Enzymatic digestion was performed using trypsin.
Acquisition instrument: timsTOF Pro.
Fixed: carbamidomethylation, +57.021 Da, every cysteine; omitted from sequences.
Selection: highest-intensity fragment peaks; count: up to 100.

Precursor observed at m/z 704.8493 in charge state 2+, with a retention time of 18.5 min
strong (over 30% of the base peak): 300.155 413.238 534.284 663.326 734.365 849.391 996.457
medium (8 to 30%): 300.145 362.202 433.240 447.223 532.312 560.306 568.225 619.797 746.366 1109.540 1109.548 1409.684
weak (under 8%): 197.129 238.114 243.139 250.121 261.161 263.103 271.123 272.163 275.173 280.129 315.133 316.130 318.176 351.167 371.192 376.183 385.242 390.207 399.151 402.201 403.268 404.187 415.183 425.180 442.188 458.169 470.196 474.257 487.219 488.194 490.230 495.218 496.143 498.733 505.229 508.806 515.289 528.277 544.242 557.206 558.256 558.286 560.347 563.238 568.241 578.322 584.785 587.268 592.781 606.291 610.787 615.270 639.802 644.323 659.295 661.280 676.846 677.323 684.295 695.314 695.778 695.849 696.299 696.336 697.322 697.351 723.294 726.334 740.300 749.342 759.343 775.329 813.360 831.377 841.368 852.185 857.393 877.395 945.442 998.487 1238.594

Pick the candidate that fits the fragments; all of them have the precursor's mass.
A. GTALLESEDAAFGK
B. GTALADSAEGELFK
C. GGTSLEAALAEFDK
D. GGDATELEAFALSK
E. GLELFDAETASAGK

E, which is GLELFDAETASAGK. The b and y ion matches total 0 for A, 0 for B, 0 for C, 0 for D and 16 for E.

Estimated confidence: 0.99
Ion assignments: int LF = 261.161, int FD = 263.103, a3 = 272.163, y3 = 275.173, b3 = 300.155, y4 = 362.202, int LFD = 376.183, a4 = 385.242, b4 = 413.238, y5 = 433.240, int LFDA = 447.223, y10^2 = 498.733, int ELFD = 505.229, a5 = 532.312, y6 = 534.284, b5 = 560.306, y12-H2O^2 = 610.787, y12^2 = 619.797, y7 = 663.326, prec-H2O^2 = 695.849, prec-NH3^2 = 696.336, y8 = 734.365, b7 = 746.366, y9-H2O = 831.377, y9 = 849.391, b8-H2O = 857.393, y10 = 996.457, y11 = 1109.548, y12 = 1238.594